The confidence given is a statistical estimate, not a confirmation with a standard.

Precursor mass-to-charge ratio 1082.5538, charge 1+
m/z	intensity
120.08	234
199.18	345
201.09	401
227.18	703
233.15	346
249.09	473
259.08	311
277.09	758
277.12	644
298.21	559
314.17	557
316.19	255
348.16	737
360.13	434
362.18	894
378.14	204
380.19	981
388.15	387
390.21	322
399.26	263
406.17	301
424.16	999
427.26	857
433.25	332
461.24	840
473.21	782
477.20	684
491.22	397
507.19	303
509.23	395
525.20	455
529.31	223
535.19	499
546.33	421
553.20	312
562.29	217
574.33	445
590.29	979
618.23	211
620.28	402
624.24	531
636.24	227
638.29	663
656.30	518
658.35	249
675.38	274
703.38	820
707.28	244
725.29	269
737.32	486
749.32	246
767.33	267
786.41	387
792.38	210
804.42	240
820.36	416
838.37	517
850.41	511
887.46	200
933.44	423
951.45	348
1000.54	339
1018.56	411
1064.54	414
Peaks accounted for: y_2 +TL = 233.15 | y_3 +M[Oxidation] = 380.19 | y_4 +E = 509.23 | y_5 +F = 656.30 | b_2 +IL = 227.18 | b_3 +A = 298.21 | b_4 +E = 427.26 | b_6 +FE = 703.38 | b_7 +M[Oxidation] = 850.41 | b_8 +T = 951.45 | y_3-CH4SO = 316.19 | y_3-H2O = 362.18 | y_4-H2O = 491.22 | y_5-H2O = 638.29 | y_6-H2O = 767.33 | y_7-CH4SO = 792.38 | y_7-H2O = 838.37 | b_7-CH4SO = 786.41 | b_8-CH4SO = 887.46 | b_8-H2O = 933.44 | a_2 = 199.18 | a_4 = 399.26 | a_6 = 675.38 | p-CH4SO = 1018.56 | p-H2O = 1064.54 | LAE internal = 314.17 | AEF internal = 348.16 | EM[Oxidation]T-H2O internal = 360.13 | EM[Oxidation]T internal = 378.14 | EFE-H2O internal = 388.15 | EFE internal = 406.17 | FEM[Oxidation] internal = 424.16 | LAEF internal = 461.24 | AEFE internal = 477.20 | FEM[Oxidation]T internal = 525.20 | EFEM[Oxidation] internal = 553.20 | immonium F = 120.08
What it could be:
1. ILAEFEM[Oxidation]TL (99%)
Monoisotopic mass: 1081.5365 Da; Error: +9.2 ppm; Precursor neutral mass: 1081.547 Da

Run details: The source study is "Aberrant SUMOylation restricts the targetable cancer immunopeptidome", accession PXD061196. The specimen is from Homo sapiens. The samples were not digested with a protease. Instrument = Q Exactive; fragmentation = HCD.